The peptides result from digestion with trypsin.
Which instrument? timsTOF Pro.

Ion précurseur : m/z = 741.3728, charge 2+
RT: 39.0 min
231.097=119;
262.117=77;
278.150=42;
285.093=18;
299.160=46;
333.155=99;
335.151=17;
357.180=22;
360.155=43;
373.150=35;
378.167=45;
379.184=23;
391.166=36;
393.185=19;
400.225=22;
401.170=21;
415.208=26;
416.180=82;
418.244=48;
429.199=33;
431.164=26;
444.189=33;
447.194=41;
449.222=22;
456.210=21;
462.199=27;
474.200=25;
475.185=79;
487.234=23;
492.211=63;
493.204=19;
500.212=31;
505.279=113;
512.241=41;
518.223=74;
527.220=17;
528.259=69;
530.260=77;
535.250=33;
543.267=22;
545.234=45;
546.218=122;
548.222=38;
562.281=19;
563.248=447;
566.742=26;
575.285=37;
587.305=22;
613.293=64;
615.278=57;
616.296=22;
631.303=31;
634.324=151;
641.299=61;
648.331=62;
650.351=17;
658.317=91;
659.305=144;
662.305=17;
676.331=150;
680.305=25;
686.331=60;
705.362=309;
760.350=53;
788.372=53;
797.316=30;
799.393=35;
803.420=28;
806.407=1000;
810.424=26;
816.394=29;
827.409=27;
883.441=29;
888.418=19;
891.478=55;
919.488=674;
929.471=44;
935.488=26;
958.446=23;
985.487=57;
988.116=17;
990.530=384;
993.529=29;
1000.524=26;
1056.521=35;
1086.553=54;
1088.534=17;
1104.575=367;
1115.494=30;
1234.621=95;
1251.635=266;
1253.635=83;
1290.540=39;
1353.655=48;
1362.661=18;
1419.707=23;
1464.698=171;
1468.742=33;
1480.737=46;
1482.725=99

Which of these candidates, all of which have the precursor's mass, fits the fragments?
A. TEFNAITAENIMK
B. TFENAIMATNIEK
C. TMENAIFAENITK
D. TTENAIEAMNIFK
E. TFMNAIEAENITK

A, that is, TEFNAITAENIMK. How many b and y ions does each candidate match? 14 for A, 8 for B, 0 for C, 0 for D and 0 for E.

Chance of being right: 99%
Assigned peaks:
| m/z | ion |
|---|---|
| 806.407 | y7+ |
| 919.488 | y8+ |
| 563.248 | b5+ |
| 990.530 | y9+ |
| 1104.575 | y10+ |
| 705.362 | y6+ |
| 1251.635 | y11+ |
| 634.324 | y5+ |
| 676.331 | b6+ |
| 659.305 | b6-NH3+ |
| 546.218 | b5-NH3+ |
| 231.097 | b2+ |
| 505.279 | y4+ |
| 333.155 | int FNA |
| 1234.621 | y11-NH3+ |
| 658.317 | b6-H2O+ |
| 416.180 | int TAEN |
| 475.185 | b4-NH3+ |
| 262.117 | int FN |
| 492.211 | b4+ |
| 1086.553 | y10-H2O+ |
| 760.350 | b7-NH3+ |
| 378.167 | b3+ |
| 545.234 | b5-H2O+ |
| 360.155 | b3-H2O+ |
| 278.150 | y2+ |
| 535.250 | a5+ |
| 462.199 | int EFNA |
| 474.200 | b4-H2O+ |
| 357.180 | int ENI |
| 1362.661 | y12-H2O+ |